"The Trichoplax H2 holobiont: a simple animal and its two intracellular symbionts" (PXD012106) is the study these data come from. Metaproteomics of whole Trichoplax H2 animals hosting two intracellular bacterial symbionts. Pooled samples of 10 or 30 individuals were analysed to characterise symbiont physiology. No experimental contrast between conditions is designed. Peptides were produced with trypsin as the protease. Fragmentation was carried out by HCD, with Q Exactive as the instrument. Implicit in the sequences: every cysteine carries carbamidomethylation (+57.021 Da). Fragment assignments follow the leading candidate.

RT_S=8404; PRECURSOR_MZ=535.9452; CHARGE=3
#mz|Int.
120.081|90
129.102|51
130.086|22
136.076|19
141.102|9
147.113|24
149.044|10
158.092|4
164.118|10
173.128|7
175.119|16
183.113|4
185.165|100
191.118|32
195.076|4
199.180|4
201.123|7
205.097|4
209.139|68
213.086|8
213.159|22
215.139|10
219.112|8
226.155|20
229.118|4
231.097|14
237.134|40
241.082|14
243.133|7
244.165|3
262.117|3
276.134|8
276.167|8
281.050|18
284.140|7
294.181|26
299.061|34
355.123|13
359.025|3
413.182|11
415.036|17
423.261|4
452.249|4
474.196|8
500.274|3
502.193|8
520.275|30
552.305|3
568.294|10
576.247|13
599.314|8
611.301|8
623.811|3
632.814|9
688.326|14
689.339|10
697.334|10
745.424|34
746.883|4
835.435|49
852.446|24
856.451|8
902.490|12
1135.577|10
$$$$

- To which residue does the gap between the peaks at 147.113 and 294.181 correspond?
  The distance between the peaks is 147.068, which fits the residue mass of phenylalanine (F), 147.068.

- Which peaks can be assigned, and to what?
  185.165 a2, 120.081 F immonium, 129.102 y1-H2O, 745.424 y6, 520.275 y4, 294.181 y2, 147.113 y1, 213.159 b2, 130.086 y1-NH3, 688.326 y12-H2O++, 568.294 y10++, 697.334 y12++, 1135.577 y10, 632.814 y11++, 856.451 y7-H2O, 599.314 internal PKPEF, 452.249 internal EPKP, 623.811 y11-H2O++, 262.117 internal GGF

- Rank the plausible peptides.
  - VIEEGGFEPKPEFK, 0.99

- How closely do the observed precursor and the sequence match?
  Calculated m/z: 535.9435; error: +3.2 ppm.

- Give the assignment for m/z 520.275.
  mz=520.275; ion=y4; description=the last 4 residues (PEFK), charge 1+